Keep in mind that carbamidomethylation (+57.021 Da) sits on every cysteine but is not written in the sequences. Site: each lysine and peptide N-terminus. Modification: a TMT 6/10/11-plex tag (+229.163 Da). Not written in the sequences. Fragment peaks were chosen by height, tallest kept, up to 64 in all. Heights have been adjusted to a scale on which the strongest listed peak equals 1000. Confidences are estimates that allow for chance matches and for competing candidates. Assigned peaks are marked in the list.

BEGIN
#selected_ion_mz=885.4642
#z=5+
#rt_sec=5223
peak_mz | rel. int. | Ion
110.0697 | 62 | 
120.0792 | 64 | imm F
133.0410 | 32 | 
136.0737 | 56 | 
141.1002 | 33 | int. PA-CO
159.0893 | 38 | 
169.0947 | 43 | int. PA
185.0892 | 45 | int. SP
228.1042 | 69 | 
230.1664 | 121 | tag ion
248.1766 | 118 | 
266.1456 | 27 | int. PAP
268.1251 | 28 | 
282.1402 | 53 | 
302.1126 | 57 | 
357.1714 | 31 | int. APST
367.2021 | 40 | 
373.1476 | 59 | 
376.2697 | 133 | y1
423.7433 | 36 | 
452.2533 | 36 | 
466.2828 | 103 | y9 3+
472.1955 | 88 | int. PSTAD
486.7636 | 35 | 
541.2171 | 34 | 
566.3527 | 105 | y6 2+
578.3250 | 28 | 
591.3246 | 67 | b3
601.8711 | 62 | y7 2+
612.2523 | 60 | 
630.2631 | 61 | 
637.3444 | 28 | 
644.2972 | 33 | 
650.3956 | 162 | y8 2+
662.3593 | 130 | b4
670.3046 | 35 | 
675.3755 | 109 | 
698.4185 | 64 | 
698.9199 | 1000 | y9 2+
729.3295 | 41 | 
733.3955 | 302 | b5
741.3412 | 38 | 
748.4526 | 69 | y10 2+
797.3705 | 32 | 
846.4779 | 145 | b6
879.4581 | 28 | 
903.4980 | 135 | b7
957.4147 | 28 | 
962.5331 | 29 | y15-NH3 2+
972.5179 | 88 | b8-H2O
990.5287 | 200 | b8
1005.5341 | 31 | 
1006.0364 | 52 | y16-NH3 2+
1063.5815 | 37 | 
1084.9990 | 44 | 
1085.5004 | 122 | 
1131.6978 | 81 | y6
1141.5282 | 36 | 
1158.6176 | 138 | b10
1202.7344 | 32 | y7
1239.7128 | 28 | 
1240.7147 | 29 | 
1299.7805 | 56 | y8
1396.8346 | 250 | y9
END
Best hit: DVFAALGSPAPATGASGQASELAPSTADSAVPPAPAKTEK [probable, 90%]
Modifications: only the fixed ones | Molecular formula: C186[13C]12H319N46[15N]3O64 | Mass error: -15.4 ppm | Matched intensity: 69% | Organism: Mus musculus | Order taken from the database: D1-F3, P9-A10, P11-A30, P35-E39

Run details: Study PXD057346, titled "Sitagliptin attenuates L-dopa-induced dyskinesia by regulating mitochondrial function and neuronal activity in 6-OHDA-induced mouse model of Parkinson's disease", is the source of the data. Sample from Mus musculus. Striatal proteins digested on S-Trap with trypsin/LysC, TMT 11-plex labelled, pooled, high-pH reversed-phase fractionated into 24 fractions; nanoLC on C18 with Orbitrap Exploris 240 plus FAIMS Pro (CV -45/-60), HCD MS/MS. Recorded for this sample: run type: fraction series; material: striatum; mixed conditions: vehicle + L-dopa and sitagliptin + L-dopa; fraction: fraction 07. Proteolysis was carried out with trypsin. Spectra were recorded on Orbitrap Exploris 240 using HCD fragmentation.